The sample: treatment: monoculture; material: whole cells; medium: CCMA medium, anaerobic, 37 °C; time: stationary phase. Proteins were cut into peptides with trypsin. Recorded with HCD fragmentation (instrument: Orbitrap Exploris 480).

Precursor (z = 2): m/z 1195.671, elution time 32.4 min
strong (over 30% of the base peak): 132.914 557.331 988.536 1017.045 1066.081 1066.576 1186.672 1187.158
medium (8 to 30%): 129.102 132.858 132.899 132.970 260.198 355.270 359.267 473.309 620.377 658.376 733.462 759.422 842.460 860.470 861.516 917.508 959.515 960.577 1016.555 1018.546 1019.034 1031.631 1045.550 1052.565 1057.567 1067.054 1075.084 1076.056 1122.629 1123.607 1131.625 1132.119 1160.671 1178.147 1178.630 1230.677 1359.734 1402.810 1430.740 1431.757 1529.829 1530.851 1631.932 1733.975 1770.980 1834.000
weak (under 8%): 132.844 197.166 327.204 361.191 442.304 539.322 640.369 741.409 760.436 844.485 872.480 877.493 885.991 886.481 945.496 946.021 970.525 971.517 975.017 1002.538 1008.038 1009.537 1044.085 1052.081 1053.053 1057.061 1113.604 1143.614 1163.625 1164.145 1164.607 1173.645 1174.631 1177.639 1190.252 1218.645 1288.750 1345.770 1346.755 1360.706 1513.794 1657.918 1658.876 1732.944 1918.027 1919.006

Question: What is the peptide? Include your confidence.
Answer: KLISDTTTQGGKEAVQLFNVLK (secure, 99%)

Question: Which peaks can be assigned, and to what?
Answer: 260.198 y2+; 359.267 y3+; 473.309 y4+; 620.377 y5+; 733.462 y6+; 861.516 y7+; 960.577 y8+; 1031.631 y9+; 1160.671 y10+; 1288.750 y11+; 1345.770 y12+; 1402.810 y13+; 1530.851 y14+; 1631.932 y15+; 1732.944 y16+; 1834.000 y17+; 917.508 y17++; 975.017 y18++; 1018.546 y19++; 1075.084 y20++; 1131.625 y21++; 355.270 b3+; 442.304 b4+; 557.331 b5+; 658.376 b6+; 759.422 b7+; 860.470 b8+; 988.536 b9+; 1045.550 b10+; 1230.677 b12+; 1359.734 b13+; 1430.740 b14+; 1529.829 b15+; 1770.980 b17+; 885.991 b17++; 1918.027 b18+; 959.515 b18++; 1016.555 b19++; 1066.081 b20++; 1122.629 b21++; 129.102 y1-H2O+; 844.485 y7-NH3+; 1009.537 y19-H2O++; 1066.576 y20-NH3++; 539.322 b5-H2O+; 640.369 b6-H2O+; 741.409 b7-H2O+; 842.460 b8-H2O+; 970.525 b9-H2O+; 971.517 b9-NH3+; 1008.038 b19-NH3++; 1057.061 b20-H2O++; 1057.567 b20-NH3++; 1113.604 b21-H2O++; 1186.672 precursor-H2O++; 1187.158 precursor-NH3++; 327.204 internal-NVL; 361.191 internal-FNV; 1132.119 y21++ iso1

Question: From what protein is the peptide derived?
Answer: Small ribosomal subunit protein uS4 (rps4, Q6LXN0, Methanococcus maripaludis), residues 57 to 78.

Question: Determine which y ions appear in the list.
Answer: y2, y3, y4, y5, y6, y7, y8, y9, y10, y11, y12, y13, y14, y15, y16, y17, y18, y19, y20 and y21.

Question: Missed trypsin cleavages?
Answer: After K1 and K12; 2 in total.

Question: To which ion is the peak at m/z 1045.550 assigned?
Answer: That's b10+ at m/z 1045.550, in other words the first 10 residues (KLISDTTTQG), charge 1+.